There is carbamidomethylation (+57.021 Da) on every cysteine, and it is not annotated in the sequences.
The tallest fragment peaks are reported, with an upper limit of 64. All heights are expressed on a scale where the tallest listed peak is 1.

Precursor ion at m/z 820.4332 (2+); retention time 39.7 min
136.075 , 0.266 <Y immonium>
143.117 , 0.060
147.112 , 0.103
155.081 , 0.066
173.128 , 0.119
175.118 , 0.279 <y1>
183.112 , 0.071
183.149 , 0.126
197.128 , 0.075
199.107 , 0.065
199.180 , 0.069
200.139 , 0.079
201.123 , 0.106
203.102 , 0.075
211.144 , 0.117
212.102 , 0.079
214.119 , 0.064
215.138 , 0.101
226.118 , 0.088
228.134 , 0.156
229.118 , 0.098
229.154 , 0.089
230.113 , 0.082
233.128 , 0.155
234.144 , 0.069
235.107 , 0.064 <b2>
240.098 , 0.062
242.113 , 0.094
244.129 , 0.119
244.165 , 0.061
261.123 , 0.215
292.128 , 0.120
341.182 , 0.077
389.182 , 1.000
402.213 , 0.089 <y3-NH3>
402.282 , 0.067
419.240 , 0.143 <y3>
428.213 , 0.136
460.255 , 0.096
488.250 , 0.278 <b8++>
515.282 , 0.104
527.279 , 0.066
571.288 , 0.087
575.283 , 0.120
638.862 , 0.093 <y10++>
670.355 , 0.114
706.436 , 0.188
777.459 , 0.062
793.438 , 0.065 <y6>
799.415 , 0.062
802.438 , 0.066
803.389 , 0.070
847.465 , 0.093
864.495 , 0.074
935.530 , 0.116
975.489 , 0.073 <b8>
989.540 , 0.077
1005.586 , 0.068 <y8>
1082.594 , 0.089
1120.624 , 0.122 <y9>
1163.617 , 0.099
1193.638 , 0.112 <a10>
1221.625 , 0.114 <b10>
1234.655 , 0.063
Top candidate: YAERDIVQFVPFR
Reliability: firm, 99%
Molecular formula: C77H114N20O20
Precursor error: +0.0 ppm
Cleavages seen: 8 of 12
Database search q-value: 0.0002
Measured neutral mass: 1638.852 Da
Stretches of unproven order: Y1-A2, I6-V7, F9-V10, P11-F12
Probable co-eluting peptide: SLNNQFASFIDKVR [z=2] - b2 at 201.123 | y3 at 402.282 | y6 at 777.459 | y7 at 864.495 | y8 at 935.530 | y9 at 1082.594

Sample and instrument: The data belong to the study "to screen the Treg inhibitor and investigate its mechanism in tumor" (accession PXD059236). The sample was taken from Homo sapiens. The study repurposes the cardiac glycoside Lanatoside C (Lac) as an inhibitor of the FOXP3/RUNX1 complex in regulatory T cells. Lac causes proteasomal degradation of RUNX1. To find the E3 ligase responsible, HEK293T cells expressing tagged RUNX1 were treated with MG132 and Lac, and RUNX1 immunoprecipitates (with IgG control) were analysed by IP-MS in three biological replicates. Conditions of this sample: strain: HEK293T expressing RUNX1-Clu-Myc; genotype: overexpression of RUNX1-Clu-Myc; treatment: MG132 then Lanatoside C; dose: MG132 5 µM; time: MG132 1 h, then Lanatoside C 6 h. The protease used was trypsin. Instrument used: Orbitrap Fusion Lumos. Fragmentation used: HCD.